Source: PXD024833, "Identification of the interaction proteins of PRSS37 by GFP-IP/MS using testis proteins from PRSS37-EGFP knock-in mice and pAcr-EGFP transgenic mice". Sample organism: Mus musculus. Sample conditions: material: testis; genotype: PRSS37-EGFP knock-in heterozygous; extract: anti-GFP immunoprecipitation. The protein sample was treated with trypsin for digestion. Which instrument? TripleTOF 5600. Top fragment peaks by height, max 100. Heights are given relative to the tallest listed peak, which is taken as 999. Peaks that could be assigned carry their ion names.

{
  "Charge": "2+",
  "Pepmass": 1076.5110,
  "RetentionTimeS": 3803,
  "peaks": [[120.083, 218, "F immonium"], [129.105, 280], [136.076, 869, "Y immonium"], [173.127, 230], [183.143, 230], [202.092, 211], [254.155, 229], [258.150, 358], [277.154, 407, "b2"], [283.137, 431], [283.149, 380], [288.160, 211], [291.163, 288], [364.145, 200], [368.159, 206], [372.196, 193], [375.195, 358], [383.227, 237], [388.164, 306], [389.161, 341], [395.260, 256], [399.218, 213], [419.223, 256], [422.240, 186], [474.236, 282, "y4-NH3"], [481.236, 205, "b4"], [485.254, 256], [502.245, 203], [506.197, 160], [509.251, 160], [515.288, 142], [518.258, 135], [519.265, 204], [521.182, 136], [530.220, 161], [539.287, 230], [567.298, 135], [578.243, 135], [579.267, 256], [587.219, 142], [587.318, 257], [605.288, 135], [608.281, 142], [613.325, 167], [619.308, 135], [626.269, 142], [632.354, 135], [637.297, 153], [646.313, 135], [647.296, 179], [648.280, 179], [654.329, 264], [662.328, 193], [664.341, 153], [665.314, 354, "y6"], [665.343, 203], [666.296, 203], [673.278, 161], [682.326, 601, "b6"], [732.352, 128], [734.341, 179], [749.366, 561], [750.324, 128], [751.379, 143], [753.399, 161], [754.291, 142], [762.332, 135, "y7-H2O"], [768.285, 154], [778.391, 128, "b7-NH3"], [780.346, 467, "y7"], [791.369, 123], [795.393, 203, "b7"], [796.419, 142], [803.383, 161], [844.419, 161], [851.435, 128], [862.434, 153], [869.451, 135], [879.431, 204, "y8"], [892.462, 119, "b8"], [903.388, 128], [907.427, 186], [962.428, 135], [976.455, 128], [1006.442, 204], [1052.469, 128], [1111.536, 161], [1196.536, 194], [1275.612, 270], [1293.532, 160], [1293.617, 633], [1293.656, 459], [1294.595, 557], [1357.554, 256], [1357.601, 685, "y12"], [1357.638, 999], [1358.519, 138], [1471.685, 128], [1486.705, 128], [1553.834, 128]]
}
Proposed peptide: IYFGSNIPSM(+15.99)FVDSSC(+57.02)ALK (confidence 90%)
Modified residues: oxidation on M10 and carbamidomethylation on C16
Intensity explained: 21%
Cleavages seen: 8 of 18
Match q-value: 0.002
Protein's organism: Mus musculus
Neutral mass: 2151.007 Da
Order not shown by the fragments: I1-Y2, F3-G4, S5-N6, S9-F11, S14-K19